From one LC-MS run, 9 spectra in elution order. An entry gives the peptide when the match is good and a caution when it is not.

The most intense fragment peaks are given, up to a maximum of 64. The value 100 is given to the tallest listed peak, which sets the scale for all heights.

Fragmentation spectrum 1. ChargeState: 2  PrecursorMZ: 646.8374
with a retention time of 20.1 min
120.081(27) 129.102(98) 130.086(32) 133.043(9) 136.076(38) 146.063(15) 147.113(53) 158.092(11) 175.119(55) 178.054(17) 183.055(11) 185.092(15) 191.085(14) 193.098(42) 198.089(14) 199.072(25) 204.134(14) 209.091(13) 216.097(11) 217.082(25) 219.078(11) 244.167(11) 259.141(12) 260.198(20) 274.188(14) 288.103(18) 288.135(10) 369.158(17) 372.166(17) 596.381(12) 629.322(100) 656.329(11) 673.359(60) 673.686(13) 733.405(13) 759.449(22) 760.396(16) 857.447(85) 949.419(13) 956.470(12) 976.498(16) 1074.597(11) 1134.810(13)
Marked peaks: no ion series assigned
Assignment: unidentified

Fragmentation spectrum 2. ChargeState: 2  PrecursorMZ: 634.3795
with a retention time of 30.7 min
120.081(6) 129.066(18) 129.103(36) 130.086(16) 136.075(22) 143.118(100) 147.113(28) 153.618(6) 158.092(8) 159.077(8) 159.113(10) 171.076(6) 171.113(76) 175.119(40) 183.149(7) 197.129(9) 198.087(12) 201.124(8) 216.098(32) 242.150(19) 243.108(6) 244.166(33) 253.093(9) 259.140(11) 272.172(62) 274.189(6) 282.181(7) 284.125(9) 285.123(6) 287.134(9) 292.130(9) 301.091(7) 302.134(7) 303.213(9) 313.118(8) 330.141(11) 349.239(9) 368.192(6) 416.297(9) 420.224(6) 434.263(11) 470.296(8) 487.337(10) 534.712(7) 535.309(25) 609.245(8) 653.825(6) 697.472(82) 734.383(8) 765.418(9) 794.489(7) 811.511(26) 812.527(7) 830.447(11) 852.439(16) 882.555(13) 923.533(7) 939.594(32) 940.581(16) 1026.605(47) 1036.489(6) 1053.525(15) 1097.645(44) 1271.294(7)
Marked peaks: no ion series assigned
Assignment: unassigned

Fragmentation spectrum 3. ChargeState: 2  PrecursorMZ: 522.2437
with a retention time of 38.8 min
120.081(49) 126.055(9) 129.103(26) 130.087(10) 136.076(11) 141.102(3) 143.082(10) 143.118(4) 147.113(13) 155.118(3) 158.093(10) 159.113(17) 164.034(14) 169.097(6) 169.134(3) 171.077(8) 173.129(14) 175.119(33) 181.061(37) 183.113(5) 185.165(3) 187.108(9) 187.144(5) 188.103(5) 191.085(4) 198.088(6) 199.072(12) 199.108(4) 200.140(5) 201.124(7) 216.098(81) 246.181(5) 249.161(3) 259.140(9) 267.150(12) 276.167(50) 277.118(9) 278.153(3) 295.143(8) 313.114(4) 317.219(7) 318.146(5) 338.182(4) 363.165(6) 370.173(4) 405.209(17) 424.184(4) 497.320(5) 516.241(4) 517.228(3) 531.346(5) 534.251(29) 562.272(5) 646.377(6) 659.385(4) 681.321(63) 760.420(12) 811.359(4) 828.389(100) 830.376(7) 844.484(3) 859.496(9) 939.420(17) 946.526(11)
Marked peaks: 175.119 y1 +R, 276.167 y2 +T, 405.209 y3 +E, 534.251 y4 +E, 681.321 y5 +F, 828.389 y6 +F, 216.098 b2 +SQ, 363.165 b3 +F, 158.093 y1-NH3, 259.140 y2-NH3, 516.241 y4-H2O, 517.228 y4-NH3, 811.359 y6-NH3, 939.420 y7-NH3, 198.088 b2-H2O, 199.072 b2-NH3, 188.103 a2, 267.150 internal FF-CO, 277.118 internal FE, 295.143 internal FF, 424.184 internal FFE, 120.081 immonium F
Assignment: SQFFEETR
Estimated confidence: 0.98
Also possible: none

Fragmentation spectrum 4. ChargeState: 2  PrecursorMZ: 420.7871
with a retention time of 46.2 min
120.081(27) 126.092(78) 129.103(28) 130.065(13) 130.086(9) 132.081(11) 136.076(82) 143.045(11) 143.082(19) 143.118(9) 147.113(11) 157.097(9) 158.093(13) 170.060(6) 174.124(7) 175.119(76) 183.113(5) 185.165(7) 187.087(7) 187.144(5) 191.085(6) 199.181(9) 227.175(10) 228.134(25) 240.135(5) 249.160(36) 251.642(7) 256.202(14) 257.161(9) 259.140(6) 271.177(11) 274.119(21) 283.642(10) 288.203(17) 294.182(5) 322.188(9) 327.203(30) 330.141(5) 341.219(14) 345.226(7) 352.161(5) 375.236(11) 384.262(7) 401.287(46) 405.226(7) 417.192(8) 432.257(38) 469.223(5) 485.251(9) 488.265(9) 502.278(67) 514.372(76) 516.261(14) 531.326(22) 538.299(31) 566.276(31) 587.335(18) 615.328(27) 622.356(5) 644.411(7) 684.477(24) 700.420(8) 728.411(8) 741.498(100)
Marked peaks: 175.119 y1 +R, 288.203 y2 +L, 401.287 y3 +L, 514.372 y4 +L, 228.134 b2 +NL, 327.203 b3 +V, 158.093 y1-NH3, 271.177 y2-NH3, 384.262 y3-NH3
Assignment: NLVLLLR
Estimated confidence: 0.35
Also possible: NIVLIIR (0.35); something else (0.30)
Another precursor seems to contribute: MREVVIVSAVR/3 at m/z 420.25, with 345.226 y3, 417.192 b3, 432.257 y4, 516.261 b4, 531.326 y5, 615.328 b5, 644.411 y6, 728.411 b6

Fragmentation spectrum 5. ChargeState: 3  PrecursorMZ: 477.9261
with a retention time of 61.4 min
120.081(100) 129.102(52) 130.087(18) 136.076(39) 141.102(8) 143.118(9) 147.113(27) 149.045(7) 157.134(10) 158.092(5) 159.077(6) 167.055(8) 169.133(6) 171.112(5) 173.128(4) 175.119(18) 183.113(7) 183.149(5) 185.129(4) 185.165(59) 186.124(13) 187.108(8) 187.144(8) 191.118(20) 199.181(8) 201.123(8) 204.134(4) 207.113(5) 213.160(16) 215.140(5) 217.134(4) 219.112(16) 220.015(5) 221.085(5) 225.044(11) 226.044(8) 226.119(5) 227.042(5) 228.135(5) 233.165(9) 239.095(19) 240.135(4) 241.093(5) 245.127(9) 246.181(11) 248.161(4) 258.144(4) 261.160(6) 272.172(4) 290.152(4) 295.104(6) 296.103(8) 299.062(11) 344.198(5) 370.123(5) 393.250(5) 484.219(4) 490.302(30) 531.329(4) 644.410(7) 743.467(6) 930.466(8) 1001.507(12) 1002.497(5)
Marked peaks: 147.113 y1 +K, 246.181 y2 +V, 393.250 y3 +F, 490.302 y4 +P, 930.466 y8, 1001.507 y9 +A, 213.160 b2 +VL, 129.102 y1-H2O, 130.087 y1-NH3, 185.165 a2, 290.152 internal FAA, 344.198 internal PFV, 120.081 immonium F
Assignment: VLFAASESHPFVK
Estimated confidence: 0.98
Also possible: none

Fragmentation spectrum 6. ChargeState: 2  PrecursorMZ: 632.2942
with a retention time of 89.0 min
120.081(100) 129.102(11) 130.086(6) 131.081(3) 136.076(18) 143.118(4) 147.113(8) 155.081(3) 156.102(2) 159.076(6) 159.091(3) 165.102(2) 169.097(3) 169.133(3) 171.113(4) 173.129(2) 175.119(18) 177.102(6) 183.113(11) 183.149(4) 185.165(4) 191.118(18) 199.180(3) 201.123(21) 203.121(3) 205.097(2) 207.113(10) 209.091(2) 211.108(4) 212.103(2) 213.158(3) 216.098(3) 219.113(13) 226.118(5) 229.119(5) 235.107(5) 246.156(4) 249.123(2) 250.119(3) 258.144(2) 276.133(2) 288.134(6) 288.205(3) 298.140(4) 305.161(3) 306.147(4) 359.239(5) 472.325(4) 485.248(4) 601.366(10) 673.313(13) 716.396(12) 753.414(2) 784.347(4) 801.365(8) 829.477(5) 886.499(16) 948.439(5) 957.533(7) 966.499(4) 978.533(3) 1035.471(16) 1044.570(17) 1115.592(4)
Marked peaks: 175.119 y1 +R, 485.248 y3 +YF, 673.313 y5 +GM, 801.365 y6 +Q, 948.439 y7 +F, 1035.471 y8 +S, 229.119 b2 +EV, 305.161 y2-NH3, 784.347 y6-NH3, 211.108 b2-H2O, 298.140 b3-H2O, 201.123 a2, 207.113 internal SF-CO, 235.107 internal SF, 276.133 internal FQ, 120.081 immonium F, 136.076 immonium Y
Assignment: EVSFQGMYFR
Estimated confidence: 0.95
Also possible: none

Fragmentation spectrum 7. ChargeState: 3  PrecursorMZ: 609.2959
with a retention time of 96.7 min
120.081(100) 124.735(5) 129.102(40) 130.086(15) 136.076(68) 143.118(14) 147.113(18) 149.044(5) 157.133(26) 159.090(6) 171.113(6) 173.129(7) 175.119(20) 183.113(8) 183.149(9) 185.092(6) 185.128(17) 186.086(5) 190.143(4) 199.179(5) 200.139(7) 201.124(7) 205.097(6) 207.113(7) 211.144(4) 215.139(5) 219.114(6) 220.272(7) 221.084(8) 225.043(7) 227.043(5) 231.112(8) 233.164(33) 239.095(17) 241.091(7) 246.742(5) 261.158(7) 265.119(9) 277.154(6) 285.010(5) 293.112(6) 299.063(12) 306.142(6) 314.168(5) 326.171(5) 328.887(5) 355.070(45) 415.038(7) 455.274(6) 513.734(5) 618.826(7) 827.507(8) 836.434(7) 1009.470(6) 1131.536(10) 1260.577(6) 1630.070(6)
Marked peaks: no ion series assigned
Assignment: unassigned

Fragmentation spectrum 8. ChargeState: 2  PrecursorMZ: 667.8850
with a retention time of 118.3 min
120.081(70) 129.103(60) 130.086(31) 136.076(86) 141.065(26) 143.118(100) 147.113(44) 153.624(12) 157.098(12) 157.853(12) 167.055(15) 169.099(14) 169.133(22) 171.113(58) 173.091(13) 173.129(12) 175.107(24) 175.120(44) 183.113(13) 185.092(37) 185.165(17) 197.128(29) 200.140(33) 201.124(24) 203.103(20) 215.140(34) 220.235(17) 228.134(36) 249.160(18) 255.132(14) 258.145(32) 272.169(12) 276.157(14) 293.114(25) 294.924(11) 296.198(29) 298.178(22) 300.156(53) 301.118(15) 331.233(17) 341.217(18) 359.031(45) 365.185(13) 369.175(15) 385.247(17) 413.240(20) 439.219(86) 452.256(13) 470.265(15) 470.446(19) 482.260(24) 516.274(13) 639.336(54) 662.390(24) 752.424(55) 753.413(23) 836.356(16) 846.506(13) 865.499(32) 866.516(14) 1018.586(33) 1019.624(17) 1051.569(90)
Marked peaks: no ion series assigned
Assignment: unidentified

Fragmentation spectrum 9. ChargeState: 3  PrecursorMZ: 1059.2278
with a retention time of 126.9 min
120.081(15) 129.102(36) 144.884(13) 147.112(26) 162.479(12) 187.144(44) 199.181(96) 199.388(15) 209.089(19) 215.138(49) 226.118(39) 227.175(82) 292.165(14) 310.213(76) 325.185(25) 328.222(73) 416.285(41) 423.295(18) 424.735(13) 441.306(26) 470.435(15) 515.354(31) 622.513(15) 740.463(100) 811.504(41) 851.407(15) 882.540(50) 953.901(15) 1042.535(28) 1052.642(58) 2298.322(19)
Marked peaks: 147.112 y1 +K, 416.285 y4 +GVL, 515.354 y5 +V, 740.463 y7 +PQ, 811.504 y8 +A, 882.540 y9 +A, 1052.642 y11 +GL, 227.175 b2 +IL, 328.222 b3 +T, 441.306 b4 +L, 129.102 y1-H2O, 310.213 b3-H2O, 423.295 b4-H2O, 199.181 a2, 187.144 internal LT-CO, 215.138 internal LT, 226.118 internal PQ, 292.165 internal YK, 325.185 internal PQV
Assignment: ILTLLDDMEETLYKEC(+57.02)GVGLAAPQVGVLK
Estimated confidence: 0.90
Also possible: none

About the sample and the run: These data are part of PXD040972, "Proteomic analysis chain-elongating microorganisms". A chain-elongating enrichment culture dominated by Clostridium kluyveri was grown in batch bioreactors with ethanol as the only substrate (or with added acetate or butyrate) to test whether the catabolic stoichiometry shifts, for example to direct ethanol-to-hexanoate conversion. Whole-cell shotgun proteomics compared biomass from the inoculum with samples taken at the start of later metabolic phases of the ethanol-only batch, each injected in technical replicate. Sample conditions: organism: Clostridium kluyveri-dominated enrichment culture; material: cell pellet; medium: mineral medium. Protein cleavage by trypsin. How were the spectra acquired? On Q Exactive, using HCD.